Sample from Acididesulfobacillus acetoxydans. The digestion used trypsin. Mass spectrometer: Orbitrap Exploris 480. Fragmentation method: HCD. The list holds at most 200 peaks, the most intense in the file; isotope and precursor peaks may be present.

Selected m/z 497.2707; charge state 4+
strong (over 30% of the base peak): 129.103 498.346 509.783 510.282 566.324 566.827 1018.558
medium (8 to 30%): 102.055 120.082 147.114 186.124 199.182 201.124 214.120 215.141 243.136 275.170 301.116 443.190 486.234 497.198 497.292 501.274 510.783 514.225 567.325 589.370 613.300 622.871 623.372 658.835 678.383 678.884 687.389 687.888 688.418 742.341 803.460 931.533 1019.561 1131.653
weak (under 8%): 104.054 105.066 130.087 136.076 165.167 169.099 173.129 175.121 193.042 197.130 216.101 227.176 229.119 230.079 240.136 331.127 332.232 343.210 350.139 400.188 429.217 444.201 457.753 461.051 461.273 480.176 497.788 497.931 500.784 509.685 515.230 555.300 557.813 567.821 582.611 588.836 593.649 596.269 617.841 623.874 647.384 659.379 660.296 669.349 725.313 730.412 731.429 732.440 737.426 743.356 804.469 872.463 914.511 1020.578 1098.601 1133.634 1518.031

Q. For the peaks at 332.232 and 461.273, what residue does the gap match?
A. Gap 129.041: glutamate (E), residue mass 129.043.

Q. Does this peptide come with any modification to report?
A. No modification to report.

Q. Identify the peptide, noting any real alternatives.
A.
#1 NVNDAVELISQDVKEGKK (confidence 99%)

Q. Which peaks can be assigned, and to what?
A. 102.06 is immonium E | 129.10 is y1-H2O+ | 130.09 is y1-NH3+ | 147.11 is y1+ | 173.13 is int IS-CO | 186.12 is a2+ | 197.13 is y5+++ | 199.18 is int LI-CO | 201.12 is int IS | 214.12 is b2+ | 215.14 is int EL-CO | 216.10 is int SQ | 227.18 is int LI | 229.12 is int VE | 230.08 is int ND | 243.14 is int EL | 301.12 is int NDA | 331.13 is int SQD | 332.23 is y3+ | 400.19 is int VNDA | 443.19 is b4+ | 457.75 is y8-NH3++ | 461.27 is y4+ | 486.23 is a5+ | 500.78 is y9-H2O++ | 501.27 is y9-NH3++ | 509.78 is y9++ | 510.28 is y9++ iso1 | 510.78 is y9++ iso2 | 514.23 is b5+ | 515.23 is b5+ iso1 | 557.81 is y10-NH3++ | 566.32 is y10++ | 566.83 is y10++ iso1 | 567.33 is y10++ iso2 | 589.37 is y5+ | 596.27 is b6-NH3+ | 613.30 is b6+ | 622.87 is y11++ | 623.37 is y11++ iso1 | 623.87 is y11++ iso2 | 678.38 is y12-H2O++ | 678.88 is y12-H2O++ iso1 | 687.39 is y12++ | 687.89 is y12++ iso1 | 725.31 is b7-NH3+ | 742.34 is b7+ | 803.46 is y7+ | 804.47 is y7+ iso1 | 931.53 is y8+ | 1018.56 is y9+ | 1019.56 is y9+ iso1 | 1131.65 is y10+